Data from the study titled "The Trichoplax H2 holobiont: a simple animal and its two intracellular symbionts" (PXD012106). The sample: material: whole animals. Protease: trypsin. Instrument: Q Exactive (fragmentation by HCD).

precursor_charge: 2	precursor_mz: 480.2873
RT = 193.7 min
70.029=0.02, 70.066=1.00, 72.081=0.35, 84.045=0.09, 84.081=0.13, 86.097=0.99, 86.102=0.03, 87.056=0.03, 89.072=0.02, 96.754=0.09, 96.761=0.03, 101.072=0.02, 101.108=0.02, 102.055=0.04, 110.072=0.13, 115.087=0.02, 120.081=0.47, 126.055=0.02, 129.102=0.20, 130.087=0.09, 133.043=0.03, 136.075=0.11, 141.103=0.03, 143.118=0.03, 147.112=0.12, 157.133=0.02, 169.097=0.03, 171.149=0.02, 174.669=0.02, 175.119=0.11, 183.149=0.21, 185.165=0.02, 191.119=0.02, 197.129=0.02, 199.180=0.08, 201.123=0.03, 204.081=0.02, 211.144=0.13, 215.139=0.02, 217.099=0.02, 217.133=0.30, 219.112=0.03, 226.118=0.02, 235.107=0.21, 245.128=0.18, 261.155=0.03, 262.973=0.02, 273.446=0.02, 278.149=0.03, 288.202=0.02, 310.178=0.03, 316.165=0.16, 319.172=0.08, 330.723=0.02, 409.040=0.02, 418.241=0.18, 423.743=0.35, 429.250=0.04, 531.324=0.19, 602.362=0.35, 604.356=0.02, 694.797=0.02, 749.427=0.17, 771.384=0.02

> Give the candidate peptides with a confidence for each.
{"LPFAIVGSR": 0.99}

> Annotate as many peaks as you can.
y1 175.119, y3 319.172, y4 418.241, y5 531.324, y6 602.362, y7 749.427, y8++ 423.743, b2 211.144, b4 429.250, a2 183.149, internal-FA-CO 191.119, internal-PF-CO 217.133, internal-FA 219.112, internal-PF 245.128, internal-PFA 316.165, imm. P 70.066, imm. V 72.081, imm. L/I 86.097, imm. F 120.081